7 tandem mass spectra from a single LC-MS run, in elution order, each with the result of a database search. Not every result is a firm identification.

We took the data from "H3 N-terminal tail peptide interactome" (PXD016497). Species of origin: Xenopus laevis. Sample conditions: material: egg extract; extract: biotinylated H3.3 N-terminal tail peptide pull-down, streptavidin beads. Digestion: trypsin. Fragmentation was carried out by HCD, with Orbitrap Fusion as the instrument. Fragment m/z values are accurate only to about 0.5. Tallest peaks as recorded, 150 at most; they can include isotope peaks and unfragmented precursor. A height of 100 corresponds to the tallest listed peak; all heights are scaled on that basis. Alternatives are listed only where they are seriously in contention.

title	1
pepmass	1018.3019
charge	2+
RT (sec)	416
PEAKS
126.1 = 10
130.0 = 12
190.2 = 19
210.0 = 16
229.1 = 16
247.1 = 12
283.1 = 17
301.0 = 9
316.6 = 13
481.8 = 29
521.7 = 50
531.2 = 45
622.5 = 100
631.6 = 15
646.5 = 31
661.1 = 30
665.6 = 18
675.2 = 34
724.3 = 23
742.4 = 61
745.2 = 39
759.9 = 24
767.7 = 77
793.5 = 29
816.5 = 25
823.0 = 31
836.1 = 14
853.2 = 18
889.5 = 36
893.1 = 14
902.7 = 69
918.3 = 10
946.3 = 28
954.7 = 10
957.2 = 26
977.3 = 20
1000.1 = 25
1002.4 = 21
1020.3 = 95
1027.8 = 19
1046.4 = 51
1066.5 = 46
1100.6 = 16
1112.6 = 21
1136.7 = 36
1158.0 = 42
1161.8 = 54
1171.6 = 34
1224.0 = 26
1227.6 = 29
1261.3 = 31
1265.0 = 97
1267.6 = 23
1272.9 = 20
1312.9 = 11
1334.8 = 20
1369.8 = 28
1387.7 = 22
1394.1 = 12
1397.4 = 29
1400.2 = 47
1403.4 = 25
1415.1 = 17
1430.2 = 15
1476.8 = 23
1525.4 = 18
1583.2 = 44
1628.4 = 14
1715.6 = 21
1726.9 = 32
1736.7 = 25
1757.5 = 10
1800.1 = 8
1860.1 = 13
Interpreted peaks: nothing assigned
Likeliest peptide: unknown

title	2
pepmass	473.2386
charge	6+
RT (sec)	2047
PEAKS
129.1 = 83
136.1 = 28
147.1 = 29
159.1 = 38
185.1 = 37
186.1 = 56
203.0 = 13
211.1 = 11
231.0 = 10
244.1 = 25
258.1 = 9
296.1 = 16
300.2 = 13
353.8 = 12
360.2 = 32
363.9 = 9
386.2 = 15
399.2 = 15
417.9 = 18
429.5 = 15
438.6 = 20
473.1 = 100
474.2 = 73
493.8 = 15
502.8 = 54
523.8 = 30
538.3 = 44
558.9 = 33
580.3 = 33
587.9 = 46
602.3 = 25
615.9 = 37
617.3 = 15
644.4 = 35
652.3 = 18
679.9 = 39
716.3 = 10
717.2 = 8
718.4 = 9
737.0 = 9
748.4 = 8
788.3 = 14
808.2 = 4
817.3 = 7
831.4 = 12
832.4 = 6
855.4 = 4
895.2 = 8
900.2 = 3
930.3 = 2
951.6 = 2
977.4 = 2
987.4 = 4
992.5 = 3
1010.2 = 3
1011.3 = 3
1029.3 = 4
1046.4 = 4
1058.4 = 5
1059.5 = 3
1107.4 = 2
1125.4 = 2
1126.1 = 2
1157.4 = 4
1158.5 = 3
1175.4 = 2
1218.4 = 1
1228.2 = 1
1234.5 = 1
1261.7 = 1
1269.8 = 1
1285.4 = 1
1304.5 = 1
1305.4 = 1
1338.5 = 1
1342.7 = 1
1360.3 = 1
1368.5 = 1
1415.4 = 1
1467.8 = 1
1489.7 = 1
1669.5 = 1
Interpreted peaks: nothing assigned
Likeliest peptide: not identified

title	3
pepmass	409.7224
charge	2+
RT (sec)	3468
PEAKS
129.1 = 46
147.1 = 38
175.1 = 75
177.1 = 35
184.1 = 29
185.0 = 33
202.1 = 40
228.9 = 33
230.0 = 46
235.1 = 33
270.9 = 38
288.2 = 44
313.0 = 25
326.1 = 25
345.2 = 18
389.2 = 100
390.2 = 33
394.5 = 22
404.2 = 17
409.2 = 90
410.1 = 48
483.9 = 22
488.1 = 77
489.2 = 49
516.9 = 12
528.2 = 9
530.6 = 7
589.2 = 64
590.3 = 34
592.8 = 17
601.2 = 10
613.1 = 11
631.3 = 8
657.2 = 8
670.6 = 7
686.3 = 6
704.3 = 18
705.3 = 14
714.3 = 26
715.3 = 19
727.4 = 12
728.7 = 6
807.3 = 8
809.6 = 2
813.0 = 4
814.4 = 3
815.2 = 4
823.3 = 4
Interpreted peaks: y1 +R = 175.1, y2 +I = 288.2, y3 +T = 389.2, y4 +V = 488.1, y5 +T = 589.2, y6 +D = 704.3, b2 +ND = 230.0, y6-H2O = 686.3, b3-H2O = 313.0, a2 = 202.1, y3 isotope = 390.2
Likeliest peptide: NDTVTIR (confidence 0.98)

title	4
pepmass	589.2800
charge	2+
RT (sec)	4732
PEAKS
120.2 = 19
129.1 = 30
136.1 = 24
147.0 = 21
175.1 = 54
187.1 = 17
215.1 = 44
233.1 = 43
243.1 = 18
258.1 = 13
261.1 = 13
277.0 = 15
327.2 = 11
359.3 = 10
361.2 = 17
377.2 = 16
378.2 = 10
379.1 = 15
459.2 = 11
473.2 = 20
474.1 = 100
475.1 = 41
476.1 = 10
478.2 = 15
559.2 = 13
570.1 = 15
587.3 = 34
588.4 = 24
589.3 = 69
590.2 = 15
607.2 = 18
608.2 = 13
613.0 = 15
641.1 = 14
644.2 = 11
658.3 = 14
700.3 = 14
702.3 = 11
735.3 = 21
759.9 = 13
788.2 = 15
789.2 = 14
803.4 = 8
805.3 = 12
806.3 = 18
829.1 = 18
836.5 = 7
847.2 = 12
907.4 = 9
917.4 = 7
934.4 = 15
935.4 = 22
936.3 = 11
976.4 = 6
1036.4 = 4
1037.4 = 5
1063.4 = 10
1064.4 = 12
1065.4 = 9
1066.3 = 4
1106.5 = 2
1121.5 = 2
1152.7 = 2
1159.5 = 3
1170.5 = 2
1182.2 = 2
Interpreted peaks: y5 = 607.2, b4 = 359.3, b5 +D = 474.1, b7 +PM = 702.3, b8 +T = 803.4, y4-NH3 = 459.2, a2 = 147.0, y1 or b2 = 175.1, b5 isotope = 475.1
Likeliest peptide: SSPSDPMTISR (confidence 0.35); alternatively LERMEEENK (confidence 0.20)
The evidence is split between these peptides.

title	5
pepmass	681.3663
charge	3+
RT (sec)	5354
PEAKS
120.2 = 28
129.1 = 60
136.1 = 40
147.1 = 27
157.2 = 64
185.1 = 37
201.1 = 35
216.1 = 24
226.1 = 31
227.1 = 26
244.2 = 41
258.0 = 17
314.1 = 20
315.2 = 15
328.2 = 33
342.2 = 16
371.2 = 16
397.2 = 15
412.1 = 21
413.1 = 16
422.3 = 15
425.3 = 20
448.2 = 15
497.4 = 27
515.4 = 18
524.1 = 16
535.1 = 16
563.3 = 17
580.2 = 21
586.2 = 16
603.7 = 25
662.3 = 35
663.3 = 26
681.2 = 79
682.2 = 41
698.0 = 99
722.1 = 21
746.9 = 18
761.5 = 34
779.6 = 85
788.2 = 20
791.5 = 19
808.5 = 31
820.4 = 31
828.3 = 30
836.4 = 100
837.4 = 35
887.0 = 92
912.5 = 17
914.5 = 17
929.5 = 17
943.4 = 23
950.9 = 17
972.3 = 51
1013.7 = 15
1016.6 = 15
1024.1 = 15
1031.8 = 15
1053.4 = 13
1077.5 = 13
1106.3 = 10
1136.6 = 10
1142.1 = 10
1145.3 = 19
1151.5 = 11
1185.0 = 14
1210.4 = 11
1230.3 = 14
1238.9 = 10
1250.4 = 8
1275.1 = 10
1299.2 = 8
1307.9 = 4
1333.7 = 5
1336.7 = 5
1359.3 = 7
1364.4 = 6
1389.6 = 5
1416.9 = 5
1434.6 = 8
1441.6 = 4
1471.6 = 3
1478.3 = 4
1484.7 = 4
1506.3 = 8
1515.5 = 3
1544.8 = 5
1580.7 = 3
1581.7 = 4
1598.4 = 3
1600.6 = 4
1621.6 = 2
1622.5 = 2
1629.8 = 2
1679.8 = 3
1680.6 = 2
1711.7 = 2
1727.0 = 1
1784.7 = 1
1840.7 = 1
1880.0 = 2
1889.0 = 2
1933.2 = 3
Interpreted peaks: y4 = 515.4, y12 2+ = 662.3, y13 2+ +A = 698.0, y14 2+ +Y = 779.6, y15 2+ +N = 836.4, y16 2+ +T = 887.0, y17 2+ +L = 943.4, y18 2+ +G = 972.3, b4 = 371.2, b17 = 1711.7, y2-NH3 = 314.1, y4-H2O = 497.4, b11-H2O 2+ = 563.3, a2 = 129.1, b2 or y1-H2O = 157.2, Imm-Y = 136.1
Likeliest peptide: VGLTNYASAYCTGLLLARR (confidence 0.95)

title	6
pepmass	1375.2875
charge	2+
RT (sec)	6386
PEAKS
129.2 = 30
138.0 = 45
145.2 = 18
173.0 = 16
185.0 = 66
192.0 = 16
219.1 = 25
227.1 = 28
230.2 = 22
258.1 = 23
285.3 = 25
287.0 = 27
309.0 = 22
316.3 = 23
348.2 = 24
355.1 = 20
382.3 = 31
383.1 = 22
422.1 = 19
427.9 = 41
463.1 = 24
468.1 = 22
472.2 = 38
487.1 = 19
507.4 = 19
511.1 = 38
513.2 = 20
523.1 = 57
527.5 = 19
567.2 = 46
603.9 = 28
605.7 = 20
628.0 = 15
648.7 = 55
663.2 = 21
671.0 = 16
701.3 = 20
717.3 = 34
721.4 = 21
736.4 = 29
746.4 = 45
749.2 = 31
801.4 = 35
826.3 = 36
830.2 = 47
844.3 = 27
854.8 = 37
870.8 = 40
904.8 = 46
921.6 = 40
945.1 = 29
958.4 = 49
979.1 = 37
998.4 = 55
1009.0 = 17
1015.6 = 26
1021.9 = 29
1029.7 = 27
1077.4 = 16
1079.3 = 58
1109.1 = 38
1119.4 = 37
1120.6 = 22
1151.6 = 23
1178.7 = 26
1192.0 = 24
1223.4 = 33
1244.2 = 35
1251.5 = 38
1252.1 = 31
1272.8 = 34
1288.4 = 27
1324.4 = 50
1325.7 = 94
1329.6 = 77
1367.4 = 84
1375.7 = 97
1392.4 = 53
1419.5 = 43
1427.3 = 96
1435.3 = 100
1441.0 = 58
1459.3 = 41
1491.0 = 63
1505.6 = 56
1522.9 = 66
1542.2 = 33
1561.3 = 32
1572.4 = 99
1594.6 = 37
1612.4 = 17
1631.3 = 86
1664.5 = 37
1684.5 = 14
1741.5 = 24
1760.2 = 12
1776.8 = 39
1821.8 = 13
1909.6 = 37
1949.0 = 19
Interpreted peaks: nothing assigned
Likeliest peptide: unknown

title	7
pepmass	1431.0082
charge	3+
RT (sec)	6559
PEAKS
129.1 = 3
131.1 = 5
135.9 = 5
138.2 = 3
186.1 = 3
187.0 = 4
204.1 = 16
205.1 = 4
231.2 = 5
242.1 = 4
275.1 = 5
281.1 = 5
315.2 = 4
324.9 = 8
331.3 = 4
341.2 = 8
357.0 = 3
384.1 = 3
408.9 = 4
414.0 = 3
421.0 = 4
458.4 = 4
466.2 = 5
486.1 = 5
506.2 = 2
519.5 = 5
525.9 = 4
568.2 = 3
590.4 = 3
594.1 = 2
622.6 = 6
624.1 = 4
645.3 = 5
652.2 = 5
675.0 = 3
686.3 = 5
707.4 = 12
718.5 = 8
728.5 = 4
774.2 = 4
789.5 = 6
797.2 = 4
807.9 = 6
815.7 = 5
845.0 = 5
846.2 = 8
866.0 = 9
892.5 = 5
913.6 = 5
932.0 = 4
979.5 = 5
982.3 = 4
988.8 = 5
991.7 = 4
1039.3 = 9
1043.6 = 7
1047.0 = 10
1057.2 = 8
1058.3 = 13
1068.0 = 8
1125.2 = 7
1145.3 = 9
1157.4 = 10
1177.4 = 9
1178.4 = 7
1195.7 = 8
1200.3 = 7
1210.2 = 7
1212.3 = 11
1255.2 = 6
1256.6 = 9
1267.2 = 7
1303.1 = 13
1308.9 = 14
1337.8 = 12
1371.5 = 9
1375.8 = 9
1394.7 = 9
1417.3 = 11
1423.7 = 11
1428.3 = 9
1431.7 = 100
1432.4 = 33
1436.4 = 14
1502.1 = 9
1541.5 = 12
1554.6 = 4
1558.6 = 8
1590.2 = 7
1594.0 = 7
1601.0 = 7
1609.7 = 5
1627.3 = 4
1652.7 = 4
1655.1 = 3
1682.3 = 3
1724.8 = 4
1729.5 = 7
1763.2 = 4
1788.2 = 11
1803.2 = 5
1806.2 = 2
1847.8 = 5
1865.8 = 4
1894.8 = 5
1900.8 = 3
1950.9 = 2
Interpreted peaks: nothing assigned
Likeliest peptide: no confident match